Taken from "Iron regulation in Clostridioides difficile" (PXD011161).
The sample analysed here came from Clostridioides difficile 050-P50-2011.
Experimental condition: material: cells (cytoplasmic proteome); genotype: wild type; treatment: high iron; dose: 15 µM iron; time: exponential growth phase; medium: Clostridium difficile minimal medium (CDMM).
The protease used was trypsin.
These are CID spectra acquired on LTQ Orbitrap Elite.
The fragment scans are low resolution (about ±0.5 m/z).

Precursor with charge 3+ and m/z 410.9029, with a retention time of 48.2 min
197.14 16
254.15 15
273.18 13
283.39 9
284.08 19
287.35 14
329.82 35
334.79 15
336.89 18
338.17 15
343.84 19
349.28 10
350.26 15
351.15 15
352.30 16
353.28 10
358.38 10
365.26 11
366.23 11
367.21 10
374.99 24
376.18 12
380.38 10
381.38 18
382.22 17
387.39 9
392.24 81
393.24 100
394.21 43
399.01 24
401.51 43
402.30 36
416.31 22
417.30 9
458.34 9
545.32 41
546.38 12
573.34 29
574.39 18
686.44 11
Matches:
- TKEVDIEGLVK: fairly high
Chemical formula: C54H95N13O19; Calculated monoisotopic mass: 1229.6867 Da; Error: +0.1 ppm; Matched intensity: 25%; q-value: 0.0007; Taxon: Clostridioides difficile; Order not shown by the fragments: T1-V4, G8-K11
Fragment ions: 416.31 y4, 545.32 y5, 273.18 y5++, 329.82 y6++, 387.39 y7++, 458.34 b4, 573.34 b5, 287.35 b5++, 686.44 b6, 343.84 b6++, 546.38 y5 isotope